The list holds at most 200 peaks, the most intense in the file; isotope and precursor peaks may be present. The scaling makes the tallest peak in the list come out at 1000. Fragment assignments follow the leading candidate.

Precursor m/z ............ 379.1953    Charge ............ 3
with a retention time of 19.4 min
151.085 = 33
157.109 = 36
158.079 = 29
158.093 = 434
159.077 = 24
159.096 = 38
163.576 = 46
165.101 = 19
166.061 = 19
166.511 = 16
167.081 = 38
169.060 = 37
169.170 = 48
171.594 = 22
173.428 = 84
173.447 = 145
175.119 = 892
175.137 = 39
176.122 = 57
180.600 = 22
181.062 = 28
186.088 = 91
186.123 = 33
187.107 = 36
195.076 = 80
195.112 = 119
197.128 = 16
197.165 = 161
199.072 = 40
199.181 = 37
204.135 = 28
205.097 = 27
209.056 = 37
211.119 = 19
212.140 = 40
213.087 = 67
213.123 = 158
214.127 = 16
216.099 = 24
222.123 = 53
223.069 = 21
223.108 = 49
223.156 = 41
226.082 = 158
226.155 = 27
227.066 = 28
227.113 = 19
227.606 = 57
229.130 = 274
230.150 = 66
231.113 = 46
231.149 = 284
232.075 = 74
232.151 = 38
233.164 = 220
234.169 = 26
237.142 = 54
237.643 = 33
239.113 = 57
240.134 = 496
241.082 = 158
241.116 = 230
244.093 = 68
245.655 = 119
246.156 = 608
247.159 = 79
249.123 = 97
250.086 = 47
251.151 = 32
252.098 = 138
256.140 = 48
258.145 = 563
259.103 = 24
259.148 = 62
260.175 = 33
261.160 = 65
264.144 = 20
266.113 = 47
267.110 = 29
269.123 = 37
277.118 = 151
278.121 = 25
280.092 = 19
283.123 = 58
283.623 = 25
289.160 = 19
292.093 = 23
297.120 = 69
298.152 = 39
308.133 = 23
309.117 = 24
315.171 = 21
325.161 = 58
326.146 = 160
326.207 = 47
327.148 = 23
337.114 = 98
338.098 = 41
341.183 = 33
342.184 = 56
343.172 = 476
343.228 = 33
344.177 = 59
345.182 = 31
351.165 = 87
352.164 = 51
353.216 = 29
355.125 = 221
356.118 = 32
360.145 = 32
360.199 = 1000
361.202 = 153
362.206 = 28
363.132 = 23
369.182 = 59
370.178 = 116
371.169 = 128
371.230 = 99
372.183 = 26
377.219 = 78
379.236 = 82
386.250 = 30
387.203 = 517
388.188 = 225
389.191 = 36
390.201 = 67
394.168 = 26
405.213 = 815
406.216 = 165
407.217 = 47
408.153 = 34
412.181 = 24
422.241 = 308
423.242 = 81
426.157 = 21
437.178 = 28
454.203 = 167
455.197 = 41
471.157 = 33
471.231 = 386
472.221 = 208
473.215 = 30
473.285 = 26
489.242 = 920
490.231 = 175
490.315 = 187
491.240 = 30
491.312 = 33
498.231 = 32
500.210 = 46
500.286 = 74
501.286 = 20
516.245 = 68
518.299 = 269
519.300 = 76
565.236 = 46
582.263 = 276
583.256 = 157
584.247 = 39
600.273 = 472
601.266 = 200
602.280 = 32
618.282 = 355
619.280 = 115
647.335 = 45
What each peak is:
  175.119 y1
  246.156 y2
  360.199 y3
  489.242 y4
  618.282 y5
  258.145 b2
  405.213 b3
  518.299 b4
  647.335 b5
  157.109 y1-H2O
  158.093 y1-NH3
  229.130 y2-NH3
  343.172 y3-NH3
  471.231 y4-H2O
  600.273 y5-H2O
  240.134 b2-H2O
  241.116 b2-NH3
  387.203 b3-H2O
  388.188 b3-NH3
  500.286 b4-H2O
  315.171 b5-H2O²⁺
  230.150 a2
  377.219 a3
  186.088 internal-NA
  216.099 internal-EN-CO
  226.082 internal-EN-H2O
  233.164 internal-FI-CO
  244.093 internal-EN
  249.123 internal-EF-CO
  261.160 internal-FI
  277.118 internal-EF
  390.201 internal-EFI
  159.096 y1-NH3+i
  176.122 y1+i
  234.169 internal-FI-CO+i
  247.159 y2+i
  259.148 b2+i
  278.121 internal-EF+i
  344.177 y3-NH3+i
  345.182 y3-NH3+2i
  361.202 y3+i
  362.206 y3+2i
  389.191 b3-NH3+i
  406.216 b3+i
  407.217 b3+2i
  501.286 b4-H2O+i
  519.300 b4+i
  619.280 y5+i
Possible peptides:
1. KEFIEENAR: 0.99
Theoretical neutral mass: 1134.5669 Da; Precursor error: -2.5 ppm; Backbone bonds with an ion: 7 of 8; Organism: Clostridioides difficile; Neutral mass: 1134.564 Da

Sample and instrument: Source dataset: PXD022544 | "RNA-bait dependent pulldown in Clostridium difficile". This one is from Clostridioides difficile 630. Sample conditions: strain: 630; material: cell lysate; extract: RNA-bait pull-down eluate (streptavidin beads). Proteins were subjected to digestion with trypsin. These are HCD spectra acquired on Orbitrap Fusion.